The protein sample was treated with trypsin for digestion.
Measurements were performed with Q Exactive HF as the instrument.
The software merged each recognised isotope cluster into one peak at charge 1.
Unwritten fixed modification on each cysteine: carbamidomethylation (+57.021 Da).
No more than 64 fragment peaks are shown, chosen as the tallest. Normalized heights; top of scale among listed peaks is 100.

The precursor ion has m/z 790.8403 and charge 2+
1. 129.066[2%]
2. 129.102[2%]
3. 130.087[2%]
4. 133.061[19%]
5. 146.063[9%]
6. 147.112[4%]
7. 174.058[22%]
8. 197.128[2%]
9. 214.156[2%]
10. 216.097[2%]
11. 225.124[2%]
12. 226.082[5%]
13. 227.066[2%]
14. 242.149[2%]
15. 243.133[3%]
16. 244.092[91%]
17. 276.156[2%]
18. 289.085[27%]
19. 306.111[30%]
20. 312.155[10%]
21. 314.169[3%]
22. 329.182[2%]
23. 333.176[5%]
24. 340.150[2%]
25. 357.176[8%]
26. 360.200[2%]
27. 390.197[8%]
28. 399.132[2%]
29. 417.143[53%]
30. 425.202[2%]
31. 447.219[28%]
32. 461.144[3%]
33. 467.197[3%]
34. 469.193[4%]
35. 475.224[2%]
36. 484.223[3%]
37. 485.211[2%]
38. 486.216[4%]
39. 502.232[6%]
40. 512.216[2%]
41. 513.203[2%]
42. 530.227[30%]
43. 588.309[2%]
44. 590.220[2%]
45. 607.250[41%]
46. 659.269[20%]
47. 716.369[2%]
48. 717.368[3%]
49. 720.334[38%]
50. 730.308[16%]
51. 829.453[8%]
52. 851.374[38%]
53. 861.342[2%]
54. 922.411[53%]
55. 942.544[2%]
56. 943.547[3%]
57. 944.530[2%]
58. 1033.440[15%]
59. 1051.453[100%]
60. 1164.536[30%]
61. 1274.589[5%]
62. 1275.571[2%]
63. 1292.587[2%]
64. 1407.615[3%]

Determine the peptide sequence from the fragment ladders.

Taking the precursor at m/z 790.8403 with its charge of 2+, we get a neutral mass of 1579.666 Da.

Starting from water plus a proton (19.018), the y series reads from the C-terminus:
y1 147.112: +128.094 = K
y2 276.156: +129.044 = E
y3 333.176: +57.020 = G
y4 390.197: +57.021 = G
y5 447.219: +57.022 = G
y6 607.250: +160.031 = C(+57.02)
y7 720.334: +113.084 = L/I
y8 851.374: +131.040 = M
y9 922.411: +71.037 = A
y10 1051.453: +129.042 = E
y11 1164.536: +113.083 = L/I
y12 1292.587: +128.051 = Q
y13 1407.615: +115.028 = D
From the final y ion to the full peptide (MH+): 173.06 = M with the terminal +42.01

The b-ion series, read from the N-terminus, with a start of 1.007 (one proton):
b1 174.058: +173.051 = M with the terminal +42.01
b2 289.085: +115.027 = D
b3 417.143: +128.058 = Q
b4 530.227: +113.084 = L/I
b5 659.269: +129.042 = E
b6 730.308: +71.039 = A
b7 861.342: +131.034 = M

Matched peptide: (ac)-MDQIEAMLCGGGEK. Calculated mass: 1579.668 Da. Note that the steps do not separate L from I.

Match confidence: 99%
Fragment annotation: 147.112 y(1), 276.156 y(2), 333.176 y(3), 390.197 y(4), 447.219 y(5), 607.250 y(6), 720.334 y(7), 851.374 y(8), 922.411 y(9), 1051.453 y(10), 1164.536 y(11), 1292.587 y(12), 1407.615 y(13), 174.058 b(1), 289.085 b(2), 417.143 b(3), 530.227 b(4), 659.269 b(5), 730.308 b(6), 861.342 b(7), 129.102 y(1)-H2O, 130.087 y(1)-NH3, 590.220 y(6)-NH3, 1033.440 y(10)-H2O, 1274.589 y(12)-H2O, 1275.571 y(12)-NH3, 399.132 b(3)-H2O, 512.216 b(4)-H2O, 513.203 b(4)-NH3, 146.063 a(1), 502.232 a(4), 214.156 int. QI-CO, 216.097 int. DQ-CO, 225.124 int. IE-H2O, 242.149 int. QI, 243.133 int. IE, 244.092 int. DQ, 314.169 int. IEA, 357.176 int. DQI, 486.216 int. DQIE